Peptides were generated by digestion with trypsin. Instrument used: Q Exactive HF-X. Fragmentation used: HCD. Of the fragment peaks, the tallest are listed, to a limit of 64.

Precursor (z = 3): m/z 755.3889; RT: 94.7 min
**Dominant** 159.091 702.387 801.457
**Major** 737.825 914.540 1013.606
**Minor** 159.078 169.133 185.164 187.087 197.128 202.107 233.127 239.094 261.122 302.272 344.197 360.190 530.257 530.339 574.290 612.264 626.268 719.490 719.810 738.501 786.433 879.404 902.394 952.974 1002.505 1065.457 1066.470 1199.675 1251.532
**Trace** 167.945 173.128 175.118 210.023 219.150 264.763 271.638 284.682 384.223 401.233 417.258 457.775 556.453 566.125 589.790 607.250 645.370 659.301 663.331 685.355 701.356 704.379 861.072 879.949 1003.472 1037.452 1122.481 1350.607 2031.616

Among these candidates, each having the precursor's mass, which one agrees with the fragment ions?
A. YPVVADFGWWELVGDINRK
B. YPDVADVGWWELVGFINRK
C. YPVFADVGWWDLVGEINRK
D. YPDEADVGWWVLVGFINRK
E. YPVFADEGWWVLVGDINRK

E
The number of matched b and y ions is 13 for A, 4 for B, 7 for C, 4 for D and 19 for E.

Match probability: 99%
Fragment annotation: 159.091 (imm. W); 169.133 (int(PV-CO)); 197.128 (int(PV)); 233.127 (a2); 261.122 (b2); 344.197 (int(PVF)); 360.190 (b3); 401.233 (y7++); 417.258 (y3); 457.775 (y8++); 530.257 (int(PVFAD)); 530.339 (y4); 645.370 (y5); 659.301 (int(PVFADE)); 685.355 (y6-NH3); 702.387 (y6); 786.433 (y13++); 801.457 (y7); 879.404 (b8); 914.540 (y8); 952.974 (y16++); 1002.505 (y17++); 1013.606 (y9); 1065.457 (b9); 1199.675 (y10); 1251.532 (b10); 1350.607 (b11)